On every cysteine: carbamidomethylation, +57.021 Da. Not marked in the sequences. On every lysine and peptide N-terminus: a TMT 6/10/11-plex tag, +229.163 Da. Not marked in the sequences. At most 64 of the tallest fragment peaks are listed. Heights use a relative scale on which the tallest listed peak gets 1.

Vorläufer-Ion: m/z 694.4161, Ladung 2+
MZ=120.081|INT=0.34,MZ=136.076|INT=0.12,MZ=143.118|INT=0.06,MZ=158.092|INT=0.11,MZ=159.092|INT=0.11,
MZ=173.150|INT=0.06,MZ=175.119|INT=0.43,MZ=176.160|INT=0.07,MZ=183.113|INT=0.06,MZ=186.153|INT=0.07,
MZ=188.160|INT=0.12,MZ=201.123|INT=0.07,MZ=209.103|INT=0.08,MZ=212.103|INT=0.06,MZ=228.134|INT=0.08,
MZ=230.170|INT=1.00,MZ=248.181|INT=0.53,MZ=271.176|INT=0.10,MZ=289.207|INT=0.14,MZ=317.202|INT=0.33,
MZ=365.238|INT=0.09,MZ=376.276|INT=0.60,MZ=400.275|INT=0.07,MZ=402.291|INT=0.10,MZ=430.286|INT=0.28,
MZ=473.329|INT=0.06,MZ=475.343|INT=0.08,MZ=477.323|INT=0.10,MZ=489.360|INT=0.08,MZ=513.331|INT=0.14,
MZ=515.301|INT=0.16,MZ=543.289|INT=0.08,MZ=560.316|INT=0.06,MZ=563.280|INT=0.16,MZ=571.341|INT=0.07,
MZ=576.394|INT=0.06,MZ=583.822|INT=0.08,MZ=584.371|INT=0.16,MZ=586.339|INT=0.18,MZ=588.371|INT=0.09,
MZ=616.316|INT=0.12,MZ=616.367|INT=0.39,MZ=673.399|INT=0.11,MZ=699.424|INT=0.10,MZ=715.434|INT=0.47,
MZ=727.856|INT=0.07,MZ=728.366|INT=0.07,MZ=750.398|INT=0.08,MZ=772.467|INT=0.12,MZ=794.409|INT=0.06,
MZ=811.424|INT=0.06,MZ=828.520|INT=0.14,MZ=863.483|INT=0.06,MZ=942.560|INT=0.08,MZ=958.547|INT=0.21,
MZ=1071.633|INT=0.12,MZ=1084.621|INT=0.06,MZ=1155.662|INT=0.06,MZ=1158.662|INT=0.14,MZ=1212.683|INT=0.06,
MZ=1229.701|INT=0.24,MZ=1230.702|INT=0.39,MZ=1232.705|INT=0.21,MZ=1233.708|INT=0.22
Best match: SLWVINSALR
ID confidence: 0.99
Alternative assignments: none
Mods: only the fixed ones | Molecular formula: C61[13C]4H107N16[15N]O16 | Theoretical neutral mass: 1386.8186 Da | Matched intensity: 44% | Backbone bonds with an ion: 7 of 9 | Taxon: Homo sapiens | Measured neutral mass: 1386.818 Da | Stretches of unproven order: S7-L9
Assigned peaks:
MZ=120.081|INT=0.34 "none",MZ=136.076|INT=0.12 "none",MZ=143.118|INT=0.06 "none",MZ=158.092|INT=0.11 "y1-NH3",MZ=159.092|INT=0.11 "immonium W",
MZ=173.150|INT=0.06 "none",MZ=175.119|INT=0.43 "y1",MZ=176.160|INT=0.07 "none",MZ=183.113|INT=0.06 "none",MZ=186.153|INT=0.07 "none",
MZ=188.160|INT=0.12 "none",MZ=201.123|INT=0.07 "none",MZ=209.103|INT=0.08 "none",MZ=212.103|INT=0.06 "none",MZ=228.134|INT=0.08 "none",
MZ=230.170|INT=1.00 "whole tag",MZ=248.181|INT=0.53 "none",MZ=271.176|INT=0.10 "y2-NH3",MZ=289.207|INT=0.14 "a1",MZ=317.202|INT=0.33 "b1",
MZ=365.238|INT=0.09 "none",MZ=376.276|INT=0.60 "none",MZ=400.275|INT=0.07 "none",MZ=402.291|INT=0.10 "a2",MZ=430.286|INT=0.28 "b2",
MZ=473.329|INT=0.06 "none",MZ=475.343|INT=0.08 "none",MZ=477.323|INT=0.10 "none",MZ=489.360|INT=0.08 "none",MZ=513.331|INT=0.14 "none",
MZ=515.301|INT=0.16 "none",MZ=543.289|INT=0.08 "y5-NH3",MZ=560.316|INT=0.06 "y5",MZ=563.280|INT=0.16 "none",MZ=571.341|INT=0.07 "none",
MZ=576.394|INT=0.06 "none",MZ=583.822|INT=0.08 "none",MZ=584.371|INT=0.16 "none",MZ=586.339|INT=0.18 "none",MZ=588.371|INT=0.09 "a3",
MZ=616.316|INT=0.12 "none",MZ=616.367|INT=0.39 "b3",MZ=673.399|INT=0.11 "y6",MZ=699.424|INT=0.10 "none",MZ=715.434|INT=0.47 "b4",
MZ=727.856|INT=0.07 "none",MZ=728.366|INT=0.07 "none",MZ=750.398|INT=0.08 "none",MZ=772.467|INT=0.12 "y7",MZ=794.409|INT=0.06 "none",
MZ=811.424|INT=0.06 "none",MZ=828.520|INT=0.14 "b5",MZ=863.483|INT=0.06 "none",MZ=942.560|INT=0.08 "b6",MZ=958.547|INT=0.21 "y8",
MZ=1071.633|INT=0.12 "y9",MZ=1084.621|INT=0.06 "none",MZ=1155.662|INT=0.06 "none",MZ=1158.662|INT=0.14 "none",MZ=1212.683|INT=0.06 "none",
MZ=1229.701|INT=0.24 "none",MZ=1230.702|INT=0.39 "none",MZ=1232.705|INT=0.21 "none",MZ=1233.708|INT=0.22 "none"

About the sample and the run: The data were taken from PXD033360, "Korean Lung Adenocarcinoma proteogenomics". The sample under study is from Homo sapiens. Experimental condition: material: lung tissue; clinical group: never-smoker lung adenocarcinoma without EGFR or ALK alteration; extract: tryptic peptides, high-pH reversed-phase fraction, global proteome; fraction: 3. Protease used: trypsin. The instrument was Q Exactive, and the fragmentation method was HCD.